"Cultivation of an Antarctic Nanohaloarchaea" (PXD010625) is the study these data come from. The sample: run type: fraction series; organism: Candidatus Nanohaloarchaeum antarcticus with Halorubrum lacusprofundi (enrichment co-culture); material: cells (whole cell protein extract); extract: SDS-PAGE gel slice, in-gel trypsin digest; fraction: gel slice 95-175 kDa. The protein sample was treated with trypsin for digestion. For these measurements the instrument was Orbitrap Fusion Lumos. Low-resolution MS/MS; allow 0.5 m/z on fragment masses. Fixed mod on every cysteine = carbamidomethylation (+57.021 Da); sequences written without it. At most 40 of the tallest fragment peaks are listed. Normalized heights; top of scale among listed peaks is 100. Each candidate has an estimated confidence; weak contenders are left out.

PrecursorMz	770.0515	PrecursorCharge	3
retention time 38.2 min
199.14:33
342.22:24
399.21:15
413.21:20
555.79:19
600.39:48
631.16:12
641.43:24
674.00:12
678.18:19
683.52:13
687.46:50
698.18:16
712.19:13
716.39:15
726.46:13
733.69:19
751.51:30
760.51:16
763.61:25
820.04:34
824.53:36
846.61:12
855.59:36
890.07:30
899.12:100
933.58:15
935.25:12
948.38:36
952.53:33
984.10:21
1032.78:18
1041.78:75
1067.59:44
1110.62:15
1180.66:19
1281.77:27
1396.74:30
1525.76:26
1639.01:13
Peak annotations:
600.39: y6
687.46: y7
824.53: y8
952.53: y9
1067.59: y10
1180.66: y11
1281.77: y12
641.43: y12++
1396.74: y13
1525.76: y14
763.61: y14++
820.04: y15++
855.59: y16++
899.12: y17++
948.38: y18++
984.10: y19++
1041.78: y20++
342.22: b3
890.07: y17-H2O++
1110.62: b11-H2O
555.79: b11-H2O++
199.14: a2
Proposed peptides:
  LIDAVSALEDTIDQHSPADAAR, 99%
Modifications: none; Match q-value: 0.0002; Residues the ladder does not order: P17-R22